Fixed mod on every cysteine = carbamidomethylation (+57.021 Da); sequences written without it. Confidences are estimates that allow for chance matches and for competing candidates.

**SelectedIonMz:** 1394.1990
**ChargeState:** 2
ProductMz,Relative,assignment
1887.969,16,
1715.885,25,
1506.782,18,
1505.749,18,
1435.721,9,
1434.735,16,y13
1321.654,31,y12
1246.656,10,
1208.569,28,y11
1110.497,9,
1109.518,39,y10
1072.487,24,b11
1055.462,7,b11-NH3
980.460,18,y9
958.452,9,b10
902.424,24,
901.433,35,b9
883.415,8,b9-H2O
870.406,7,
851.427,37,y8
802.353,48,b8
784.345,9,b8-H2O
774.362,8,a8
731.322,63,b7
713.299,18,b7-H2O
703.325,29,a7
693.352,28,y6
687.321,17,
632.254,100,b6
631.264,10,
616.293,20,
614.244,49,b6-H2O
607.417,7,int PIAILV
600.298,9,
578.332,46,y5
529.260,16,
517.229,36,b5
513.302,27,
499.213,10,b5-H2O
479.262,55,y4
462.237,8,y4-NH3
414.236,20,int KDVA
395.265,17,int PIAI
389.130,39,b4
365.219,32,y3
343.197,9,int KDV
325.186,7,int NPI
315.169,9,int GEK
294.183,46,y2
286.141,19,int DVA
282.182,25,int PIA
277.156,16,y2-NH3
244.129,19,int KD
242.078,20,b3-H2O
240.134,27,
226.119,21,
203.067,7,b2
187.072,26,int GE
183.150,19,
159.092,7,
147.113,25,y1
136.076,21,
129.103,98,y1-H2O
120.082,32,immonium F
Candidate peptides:
1) DSGEKDVAVGNPIAILVEEGTDVNAFK (confidence 99%)
PTMs: none
Formula: C121H195N31O44
Monoisotopic mass: 2786.3974 Da
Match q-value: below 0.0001
Protein: Dihydrolipoyllysine-residue acetyltransferase component of pyruvate dehydrogenase complex, mitochondrial (mrp-3, P20285)
Species: Neurospora crassa
Neutral mass: 2786.383 Da
Order not shown by the fragments: D1-S2, G3-E4, P12-A14, G20-T21

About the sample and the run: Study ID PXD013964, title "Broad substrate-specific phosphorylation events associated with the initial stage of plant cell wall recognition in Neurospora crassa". Taxonomy: Neurospora crassa. Enzyme: trypsin. The spectra were recorded on Q Exactive.